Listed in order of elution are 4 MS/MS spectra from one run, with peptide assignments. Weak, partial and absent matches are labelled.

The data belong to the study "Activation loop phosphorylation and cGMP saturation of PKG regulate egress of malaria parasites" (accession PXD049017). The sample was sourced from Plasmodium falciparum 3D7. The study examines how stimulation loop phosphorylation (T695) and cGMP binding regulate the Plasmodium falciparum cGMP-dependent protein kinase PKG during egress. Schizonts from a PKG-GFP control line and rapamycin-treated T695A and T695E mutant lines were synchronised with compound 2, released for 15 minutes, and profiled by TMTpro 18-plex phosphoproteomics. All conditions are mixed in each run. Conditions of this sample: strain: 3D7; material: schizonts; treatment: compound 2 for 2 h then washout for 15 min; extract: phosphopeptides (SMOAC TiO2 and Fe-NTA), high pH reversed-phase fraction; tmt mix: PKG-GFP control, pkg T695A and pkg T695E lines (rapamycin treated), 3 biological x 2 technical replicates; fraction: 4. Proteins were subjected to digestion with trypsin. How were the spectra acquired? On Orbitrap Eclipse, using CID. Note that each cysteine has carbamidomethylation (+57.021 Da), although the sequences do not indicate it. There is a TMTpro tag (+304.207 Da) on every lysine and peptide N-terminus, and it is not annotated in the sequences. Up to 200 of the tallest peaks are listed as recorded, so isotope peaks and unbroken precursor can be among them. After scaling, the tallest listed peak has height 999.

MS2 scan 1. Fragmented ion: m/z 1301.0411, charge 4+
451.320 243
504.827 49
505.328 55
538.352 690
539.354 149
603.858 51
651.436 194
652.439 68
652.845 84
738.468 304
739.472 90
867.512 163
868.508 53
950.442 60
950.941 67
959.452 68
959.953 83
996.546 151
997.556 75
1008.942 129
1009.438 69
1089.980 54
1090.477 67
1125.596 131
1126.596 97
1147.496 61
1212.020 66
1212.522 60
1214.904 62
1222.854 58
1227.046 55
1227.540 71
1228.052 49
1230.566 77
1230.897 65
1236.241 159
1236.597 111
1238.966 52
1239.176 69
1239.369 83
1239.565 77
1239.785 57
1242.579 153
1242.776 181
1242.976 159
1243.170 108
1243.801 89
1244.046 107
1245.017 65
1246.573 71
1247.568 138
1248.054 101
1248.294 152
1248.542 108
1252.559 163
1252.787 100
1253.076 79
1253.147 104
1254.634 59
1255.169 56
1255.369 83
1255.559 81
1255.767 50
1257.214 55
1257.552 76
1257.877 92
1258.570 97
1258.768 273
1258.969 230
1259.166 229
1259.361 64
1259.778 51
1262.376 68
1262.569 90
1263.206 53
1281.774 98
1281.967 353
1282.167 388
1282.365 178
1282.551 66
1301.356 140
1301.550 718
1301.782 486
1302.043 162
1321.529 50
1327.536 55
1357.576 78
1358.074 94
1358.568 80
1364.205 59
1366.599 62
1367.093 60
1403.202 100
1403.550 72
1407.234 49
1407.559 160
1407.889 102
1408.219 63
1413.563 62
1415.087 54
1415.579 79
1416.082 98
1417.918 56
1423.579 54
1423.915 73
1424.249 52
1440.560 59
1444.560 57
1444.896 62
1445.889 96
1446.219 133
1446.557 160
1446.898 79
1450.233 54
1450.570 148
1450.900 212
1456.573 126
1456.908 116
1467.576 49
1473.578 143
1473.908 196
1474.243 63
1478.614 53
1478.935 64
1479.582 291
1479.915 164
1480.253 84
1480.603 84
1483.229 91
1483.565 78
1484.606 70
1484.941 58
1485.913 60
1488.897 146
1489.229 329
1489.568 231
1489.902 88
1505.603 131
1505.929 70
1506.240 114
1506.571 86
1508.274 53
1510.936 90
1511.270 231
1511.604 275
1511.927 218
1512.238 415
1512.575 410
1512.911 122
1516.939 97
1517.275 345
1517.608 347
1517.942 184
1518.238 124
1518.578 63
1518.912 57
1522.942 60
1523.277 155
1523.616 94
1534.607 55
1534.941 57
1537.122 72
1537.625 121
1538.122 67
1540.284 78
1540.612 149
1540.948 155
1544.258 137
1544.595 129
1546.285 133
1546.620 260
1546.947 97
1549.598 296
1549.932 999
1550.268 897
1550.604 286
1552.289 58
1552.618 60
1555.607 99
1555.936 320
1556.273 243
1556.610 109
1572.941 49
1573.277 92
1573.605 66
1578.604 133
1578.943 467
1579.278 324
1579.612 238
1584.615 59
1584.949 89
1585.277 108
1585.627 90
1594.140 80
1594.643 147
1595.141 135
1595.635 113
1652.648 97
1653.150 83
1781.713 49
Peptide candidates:
1. KRDS[+79.9663]ESS[+79.9663]NNNDYNEEYDEDDDEQEEEEEEESLSK [tentative]
2. KRDS[+79.9663]ES[+79.9663]SNNNDYNEEYDEDDDEQEEEEEEESLSK [speculative]
3. KRDSES[+79.9663]S[+79.9663]NNNDYNEEYDEDDDEQEEEEEEESLSK [speculative]
Localization is not certain.
Peak assignments for the leading candidate: 451.32 y1, 504.83 b3^2, 505.33 b3^2 isotope, 538.35 y2, 539.35 y2 isotope, 603.86 b5-H3PO4^2, 651.44 y3, 652.44 y3 isotope, 652.85 b5^2, 738.47 y4, 739.47 y4 isotope, 867.51 y5, 868.51 y5 isotope, 959.45 b11-H3PO4^2, 959.95 b11-H3PO4^2 isotope, 996.55 y6, 997.56 y6 isotope, 1089.98 b12^2, 1090.48 b12^2 isotope, 1125.60 y7, 1126.60 y7 isotope, 1227.05 b15-H3PO4^2, 1227.54 b15-H3PO4^2 isotope, 1228.05 b15-H3PO4^2 2nd isotope, 1254.63 y8, 1357.58 b16^2, 1358.07 b16^2 isotope, 1358.57 b16^2 2nd isotope, 1415.09 b17^2, 1415.58 b17^2 isotope, 1416.08 b17^2 2nd isotope, 1479.58 b18^2, 1488.90 y33^3, 1489.23 y33^3 isotope, 1489.57 y33^3 2nd isotope, 1489.90 y33^3 3rd isotope, 1537.12 b19^2, 1537.63 b19^2 isotope, 1538.12 b19^2 2nd isotope, 1584.62 y23-H2O^2

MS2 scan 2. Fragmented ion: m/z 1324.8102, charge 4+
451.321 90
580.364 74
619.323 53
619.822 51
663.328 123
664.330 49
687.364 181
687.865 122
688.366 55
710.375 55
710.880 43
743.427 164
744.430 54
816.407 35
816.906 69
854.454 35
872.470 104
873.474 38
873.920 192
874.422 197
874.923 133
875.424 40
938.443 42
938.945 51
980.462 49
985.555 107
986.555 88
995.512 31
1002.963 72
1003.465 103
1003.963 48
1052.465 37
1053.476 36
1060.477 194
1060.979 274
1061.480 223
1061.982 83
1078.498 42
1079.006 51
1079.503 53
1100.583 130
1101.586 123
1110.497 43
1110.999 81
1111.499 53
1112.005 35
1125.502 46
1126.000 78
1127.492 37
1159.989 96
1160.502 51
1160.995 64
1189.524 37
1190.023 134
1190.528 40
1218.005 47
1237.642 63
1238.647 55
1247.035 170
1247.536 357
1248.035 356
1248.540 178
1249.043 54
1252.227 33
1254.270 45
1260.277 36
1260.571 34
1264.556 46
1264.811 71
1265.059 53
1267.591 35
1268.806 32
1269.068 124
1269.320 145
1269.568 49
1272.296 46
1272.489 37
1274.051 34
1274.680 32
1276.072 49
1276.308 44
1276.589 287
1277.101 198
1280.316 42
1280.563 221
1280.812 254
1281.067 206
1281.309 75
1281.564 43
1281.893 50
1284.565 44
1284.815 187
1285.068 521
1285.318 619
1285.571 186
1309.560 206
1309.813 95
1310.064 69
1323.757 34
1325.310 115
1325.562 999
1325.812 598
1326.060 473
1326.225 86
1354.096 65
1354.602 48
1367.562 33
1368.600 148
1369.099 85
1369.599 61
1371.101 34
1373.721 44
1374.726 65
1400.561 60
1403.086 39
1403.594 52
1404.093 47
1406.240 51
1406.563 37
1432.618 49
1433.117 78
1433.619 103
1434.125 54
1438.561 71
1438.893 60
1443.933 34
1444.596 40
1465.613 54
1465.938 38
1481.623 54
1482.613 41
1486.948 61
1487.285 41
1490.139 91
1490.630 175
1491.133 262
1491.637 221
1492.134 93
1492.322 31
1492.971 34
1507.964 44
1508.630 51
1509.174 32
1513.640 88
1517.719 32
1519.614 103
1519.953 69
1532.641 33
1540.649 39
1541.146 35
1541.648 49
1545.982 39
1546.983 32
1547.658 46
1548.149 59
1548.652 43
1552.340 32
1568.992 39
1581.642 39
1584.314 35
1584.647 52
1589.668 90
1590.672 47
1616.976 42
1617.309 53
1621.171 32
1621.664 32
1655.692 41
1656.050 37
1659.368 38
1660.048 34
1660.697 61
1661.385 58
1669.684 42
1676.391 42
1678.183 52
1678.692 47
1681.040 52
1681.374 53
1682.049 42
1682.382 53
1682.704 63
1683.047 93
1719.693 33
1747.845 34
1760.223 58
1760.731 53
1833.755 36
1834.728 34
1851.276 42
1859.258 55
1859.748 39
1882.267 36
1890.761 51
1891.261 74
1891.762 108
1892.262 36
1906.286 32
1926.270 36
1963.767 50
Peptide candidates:
1. ENDKYDEEDEEDEEDIEEDNM[+15.9949]NYM[+15.9949]DS[+79.9663]IHDLEYEK [good]
2. ENDKYDEEDEEDEEDIEEDNM[+15.9949]NY[+79.9663]M[+15.9949]DSIHDLEYEK [speculative]
Localization is not certain.
Peak assignments for the leading candidate: 451.32 y1, 580.36 y2, 619.32 y7^2, 619.82 y7^2 isotope, 663.33 b3, 664.33 b3 isotope, 687.36 b6^2, 687.87 b6^2 isotope, 688.37 b6^2 2nd isotope, 710.38 y9-H3PO4^2, 710.88 y9-H3PO4^2 isotope, 743.43 y3, 744.43 y3 isotope, 816.41 b8^2, 816.91 b8^2 isotope, 854.45 y4-H2O, 872.47 y4, 873.47 y4 isotope, 873.92 b9^2, 874.42 b9^2 isotope, 874.92 b9^2 2nd isotope, 875.42 b9^2 3rd isotope, 938.44 b10^2, 938.95 b10^2 isotope, 985.56 y5, 986.56 y5 isotope, 1002.96 b11^2, 1003.47 b11^2 isotope, 1003.96 b11^2 2nd isotope, 1060.48 b12^2, 1060.98 b12^2 isotope, 1061.48 b12^2 2nd isotope, 1061.98 b12^2 3rd isotope, 1100.58 y6, 1101.59 y6 isotope, 1110.50 y15-H3PO4^2, 1111.00 y15-H3PO4^2 isotope, 1111.50 y15-H3PO4^2 2nd isotope, 1112.01 y15-H3PO4^2 3rd isotope, 1189.52 b14^2, 1237.64 y7, 1238.65 y7 isotope, 1247.04 b15^2, 1247.54 b15^2 isotope, 1248.04 b15^2 2nd isotope, 1248.54 b15^2 3rd isotope, 1373.72 b6, 1374.73 b6 isotope, 1432.62 b18^2, 1433.12 b18^2 isotope, 1433.62 b18^2 2nd isotope, 1434.13 b18^2 3rd isotope, 1481.62 b19-NH3^2, 1490.14 b19^2, 1490.63 b19^2 isotope, 1491.13 b19^2 2nd isotope, 1491.64 b19^2 3rd isotope, 1517.72 y9

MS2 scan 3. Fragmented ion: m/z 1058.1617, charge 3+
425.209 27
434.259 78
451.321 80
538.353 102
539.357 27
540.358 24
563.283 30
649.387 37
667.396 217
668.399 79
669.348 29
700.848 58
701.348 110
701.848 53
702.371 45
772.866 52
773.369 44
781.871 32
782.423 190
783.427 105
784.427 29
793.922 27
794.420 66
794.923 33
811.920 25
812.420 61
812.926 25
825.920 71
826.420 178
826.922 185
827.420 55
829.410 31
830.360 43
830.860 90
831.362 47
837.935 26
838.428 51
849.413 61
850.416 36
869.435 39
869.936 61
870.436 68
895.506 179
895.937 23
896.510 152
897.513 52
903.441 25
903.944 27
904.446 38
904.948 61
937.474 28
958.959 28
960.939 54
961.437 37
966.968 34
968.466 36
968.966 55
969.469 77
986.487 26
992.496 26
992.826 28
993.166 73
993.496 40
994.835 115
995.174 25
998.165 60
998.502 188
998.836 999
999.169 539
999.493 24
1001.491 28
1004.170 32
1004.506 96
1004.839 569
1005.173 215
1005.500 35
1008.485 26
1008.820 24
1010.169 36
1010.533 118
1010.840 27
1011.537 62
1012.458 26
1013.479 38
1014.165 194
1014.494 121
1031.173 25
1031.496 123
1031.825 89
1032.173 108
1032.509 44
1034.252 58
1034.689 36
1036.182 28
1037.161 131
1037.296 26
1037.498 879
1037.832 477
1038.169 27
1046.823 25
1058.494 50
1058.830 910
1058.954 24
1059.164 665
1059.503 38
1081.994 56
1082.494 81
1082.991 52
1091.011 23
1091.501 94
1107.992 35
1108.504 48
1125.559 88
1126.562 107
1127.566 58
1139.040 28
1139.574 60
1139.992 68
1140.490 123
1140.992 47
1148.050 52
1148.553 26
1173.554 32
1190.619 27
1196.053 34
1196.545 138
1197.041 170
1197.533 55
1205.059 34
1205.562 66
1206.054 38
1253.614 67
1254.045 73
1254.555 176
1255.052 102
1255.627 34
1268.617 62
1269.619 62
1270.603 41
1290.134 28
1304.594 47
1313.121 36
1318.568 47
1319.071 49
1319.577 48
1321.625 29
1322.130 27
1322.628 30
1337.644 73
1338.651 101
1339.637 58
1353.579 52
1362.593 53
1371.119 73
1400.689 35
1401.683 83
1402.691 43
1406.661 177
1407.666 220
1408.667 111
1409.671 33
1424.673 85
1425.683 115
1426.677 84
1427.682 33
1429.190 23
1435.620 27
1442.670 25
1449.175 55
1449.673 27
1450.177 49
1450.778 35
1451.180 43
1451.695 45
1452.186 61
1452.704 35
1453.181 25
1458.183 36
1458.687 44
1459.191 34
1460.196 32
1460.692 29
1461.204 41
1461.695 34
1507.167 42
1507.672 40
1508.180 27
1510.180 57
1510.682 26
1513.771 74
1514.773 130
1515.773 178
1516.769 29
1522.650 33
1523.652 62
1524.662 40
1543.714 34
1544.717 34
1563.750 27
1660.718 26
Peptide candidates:
1. EGPNM[+15.9949]YIQFLHSS[+79.9663]EEDIDESK [good]
2. EGPNM[+15.9949]YIQFLHS[+79.9663]SEEDIDESK [speculative]
Localization is not certain.
Peak assignments for the leading candidate: 434.26 b1, 451.32 y1, 538.35 y2, 539.36 y2 isotope, 649.39 y3-H2O, 667.40 y3, 668.40 y3 isotope, 702.37 b4, 782.42 y4, 783.43 y4 isotope, 784.43 y4 2nd isotope, 825.92 b11^2, 830.36 y11^2, 849.41 b5, 850.42 b5 isotope, 869.44 b12^2, 869.94 b12^2 isotope, 870.44 b12^2 2nd isotope, 895.51 y5, 896.51 y5 isotope, 897.51 y5 2nd isotope, 968.47 b14-H3PO4^2, 968.97 b14-H3PO4^2 isotope, 969.47 b14-H3PO4^2 2nd isotope, 1010.53 y6, 1011.54 y6 isotope, 1125.56 b7, 1126.56 b7 isotope, 1127.57 b7 2nd isotope, 1139.57 y7, 1253.61 b8, 1268.62 y8, 1269.62 y8 isotope, 1337.64 y9-H3PO4, 1338.65 y9-H3PO4 isotope, 1400.69 b9, 1424.67 y10-H3PO4, 1425.68 y10-H3PO4 isotope, 1426.68 y10-H3PO4 2nd isotope, 1427.68 y10-H3PO4 3rd isotope, 1435.62 y9, 1513.77 b10, 1514.77 b10 isotope, 1515.77 b10 2nd isotope, 1516.77 b10 3rd isotope, 1522.65 y10

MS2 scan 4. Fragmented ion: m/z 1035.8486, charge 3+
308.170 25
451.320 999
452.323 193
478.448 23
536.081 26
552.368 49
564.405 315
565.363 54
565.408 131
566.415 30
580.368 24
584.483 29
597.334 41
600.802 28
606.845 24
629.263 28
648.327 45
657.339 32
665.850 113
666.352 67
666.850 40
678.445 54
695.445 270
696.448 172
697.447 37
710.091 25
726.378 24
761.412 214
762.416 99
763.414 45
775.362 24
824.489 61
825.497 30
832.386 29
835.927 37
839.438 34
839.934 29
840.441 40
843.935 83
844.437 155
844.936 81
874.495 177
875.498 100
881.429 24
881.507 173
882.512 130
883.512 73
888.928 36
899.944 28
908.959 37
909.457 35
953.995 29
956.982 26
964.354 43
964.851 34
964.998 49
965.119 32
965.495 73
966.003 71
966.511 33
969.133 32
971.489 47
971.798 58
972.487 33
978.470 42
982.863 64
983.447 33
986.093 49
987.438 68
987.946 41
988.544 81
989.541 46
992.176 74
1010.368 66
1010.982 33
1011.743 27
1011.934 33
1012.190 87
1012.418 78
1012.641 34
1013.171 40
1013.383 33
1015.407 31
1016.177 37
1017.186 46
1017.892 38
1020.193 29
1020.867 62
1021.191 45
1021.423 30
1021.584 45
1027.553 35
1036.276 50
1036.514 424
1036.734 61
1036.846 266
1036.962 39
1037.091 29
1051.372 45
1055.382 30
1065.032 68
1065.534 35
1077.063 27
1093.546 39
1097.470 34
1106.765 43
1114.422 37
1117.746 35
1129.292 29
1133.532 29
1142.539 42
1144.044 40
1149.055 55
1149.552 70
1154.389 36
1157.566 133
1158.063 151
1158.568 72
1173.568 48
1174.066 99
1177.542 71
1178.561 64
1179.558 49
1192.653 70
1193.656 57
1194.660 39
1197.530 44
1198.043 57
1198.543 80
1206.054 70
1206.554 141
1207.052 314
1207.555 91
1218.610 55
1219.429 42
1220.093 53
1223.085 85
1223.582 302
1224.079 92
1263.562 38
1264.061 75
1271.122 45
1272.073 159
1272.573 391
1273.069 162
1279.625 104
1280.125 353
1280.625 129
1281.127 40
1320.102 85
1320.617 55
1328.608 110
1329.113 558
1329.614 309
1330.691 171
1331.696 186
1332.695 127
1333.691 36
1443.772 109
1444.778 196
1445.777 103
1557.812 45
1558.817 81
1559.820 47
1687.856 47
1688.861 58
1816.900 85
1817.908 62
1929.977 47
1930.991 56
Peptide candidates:
1. NNDILNDNILNEELS[+79.9663]EGEMIK [firm]
Peak assignments: 451.32 y1, 452.32 y1 isotope, 564.41 y2, 565.41 y2 isotope, 566.42 y2 2nd isotope, 648.33 b3, 695.45 y3, 696.45 y3 isotope, 697.45 y3 2nd isotope, 761.41 b4, 762.42 b4 isotope, 763.41 b4 2nd isotope, 824.49 y4, 825.50 y4 isotope, 839.44 y12-H3PO4^2, 839.93 y12-H3PO4^2 isotope, 840.44 y12-H3PO4^2 2nd isotope, 874.50 b5, 875.50 b5 isotope, 881.51 y5, 882.51 y5 isotope, 883.51 y5 2nd isotope, 988.54 b6, 989.54 b6 isotope, 1177.54 y7, 1192.65 y8-H3PO4, 1193.66 y8-H3PO4 isotope, 1194.66 y8-H3PO4 2nd isotope, 1330.69 b9, 1331.70 b9 isotope, 1332.70 b9 2nd isotope, 1333.69 b9 3rd isotope, 1443.77 b10, 1557.81 b11, 1558.82 b11 isotope, 1559.82 b11 2nd isotope